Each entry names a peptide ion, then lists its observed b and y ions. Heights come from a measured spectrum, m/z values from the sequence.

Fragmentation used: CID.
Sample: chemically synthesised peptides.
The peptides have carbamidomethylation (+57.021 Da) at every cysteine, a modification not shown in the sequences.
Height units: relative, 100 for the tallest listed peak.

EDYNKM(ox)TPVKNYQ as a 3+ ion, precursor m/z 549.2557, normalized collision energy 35
245.077	4	b(2)+
310.140	10	y(2)+
326.177	1	y(5)++
374.703	100	y(6)++
399.160	1	b(6)++
424.183	1	y(3)+
425.227	11	y(7)++
449.684	33	b(7)++
498.745	4	y(8)++
522.183	69	b(4)+
552.278	3	y(4)+
562.792	7	y(9)++
611.792	6	b(10)++
619.814	12	y(10)++
650.278	6	b(5)+
651.346	17	y(5)+
668.814	9	b(11)++
701.345	24	y(11)++
748.399	97	y(6)+
750.345	62	b(12)++
758.859	15	y(12)++
797.313	4	b(6)+
849.446	5	y(7)+
898.361	19	b(7)+
995.414	1	b(8)+
1094.482	1	b(9)+
1222.577	1	b(10)+
1336.620	1	b(11)+

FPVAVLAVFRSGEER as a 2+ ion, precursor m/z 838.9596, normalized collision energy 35
245.128	4	b(2)+
304.162	46	y(2)+
344.197	4	b(3)+
415.234	15	b(4)+
433.204	59	y(3)+
490.226	8	y(4)+
490.251	8	y(8)++
514.302	11	b(5)+
525.770	4	y(9)++
577.258	36	y(5)+
582.312	9	y(10)++
594.350	3	b(11)++
622.861	6	b(12)++
627.386	14	b(6)+
631.846	5	y(11)++
667.365	16	y(12)++
687.382	4	b(13)++
698.424	14	b(7)+
733.359	10	y(6)+
751.904	5	b(14)++
765.425	23	y(14)++
797.492	19	b(8)+
880.427	8	y(7)+
944.560	6	b(9)+
979.496	10	y(8)+
1050.533	11	y(9)+
1100.661	31	b(10)+
1163.617	6	y(10)+
1187.693	4	b(11)+
1244.715	8	b(12)+
1262.685	5	y(11)+
1333.722	3	y(12)+
1373.758	100	b(13)+
1432.791	3	y(13)+
1502.800	40	b(14)+
1529.844	1	y(14)+

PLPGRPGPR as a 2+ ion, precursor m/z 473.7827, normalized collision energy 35
175.119	3	y(1)+
211.144	11	b(2)+
261.163	1	b(5)++
272.172	1	y(2)+
291.677	1	y(5)++
308.197	1	b(3)+
309.690	1	b(6)++
320.188	1	y(6)++
329.193	2	y(3)+
365.218	1	b(4)+
368.714	100	y(7)++
425.256	13	y(8)++
426.246	34	y(4)+
521.319	13	b(5)+
582.347	2	y(5)+
618.372	1	b(6)+
639.369	2	y(6)+
675.394	1	b(7)+
736.421	35	y(7)+
772.446	4	b(8)+
849.505	1	y(8)+

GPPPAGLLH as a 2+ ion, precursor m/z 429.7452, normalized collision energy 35
155.081	21	b(2)+
156.077	2	y(1)+
252.134	12	b(3)+
269.161	1	y(2)+
349.187	1	b(4)+
352.708	59	y(7)++
382.245	1	y(3)+
401.235	2	y(8)++
420.224	3	b(5)+
439.266	2	y(4)+
477.246	1	b(6)+
510.303	1	y(5)+
590.330	1	b(7)+
607.356	35	y(6)+
704.409	100	y(7)+

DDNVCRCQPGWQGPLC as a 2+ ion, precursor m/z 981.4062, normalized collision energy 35
292.133	1	y(2)+
345.104	1	b(3)+
389.185	4	y(3)+
444.173	1	b(4)+
446.207	17	y(4)+
524.700	1	b(8)++
573.227	1	b(9)++
574.265	12	y(5)+
604.203	1	b(5)+
679.808	1	y(11)++
694.777	1	b(11)++
758.806	3	b(12)++
760.304	13	b(6)+
760.345	13	y(6)+
787.317	3	b(13)++
809.358	3	y(13)++
817.366	3	y(7)+
835.844	2	b(14)++
866.379	5	y(14)++
892.386	35	b(15)++
914.419	100	y(8)+
920.335	8	b(7)+
923.893	4	y(15)++
1042.477	3	y(9)+
1048.393	98	b(8)+
1145.446	3	b(9)+
1202.468	8	b(10)+
1202.508	8	y(10)+
1358.609	4	y(11)+
1388.547	24	b(11)+
1516.606	30	b(12)+
1518.640	12	y(12)+
1573.627	7	b(13)+
1617.708	1	y(13)+
1670.680	1	b(14)+
1783.764	1	b(15)+

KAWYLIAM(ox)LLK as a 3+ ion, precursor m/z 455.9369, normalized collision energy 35
147.113	9	y(1)+
187.144	1	y(3)++
193.613	1	b(3)++
200.139	2	b(2)+
260.197	19	y(2)+
275.145	1	b(4)++
296.180	16	y(5)++
331.687	23	b(5)++
352.722	48	y(6)++
373.281	11	y(3)+
386.219	6	b(3)+
388.229	46	b(6)++
409.264	8	y(7)++
423.747	16	b(7)++
490.796	2	y(8)++
497.265	10	b(8)++
520.316	14	y(4)+
549.282	42	b(4)+
553.807	21	b(9)++
583.836	7	y(9)++
591.353	100	y(5)+
610.349	34	b(10)++
662.366	77	b(5)+
704.438	50	y(6)+
775.450	10	b(6)+
817.522	1	y(7)+
846.487	1	b(7)+
980.585	1	y(8)+
993.523	1	b(8)+
1106.607	2	b(9)+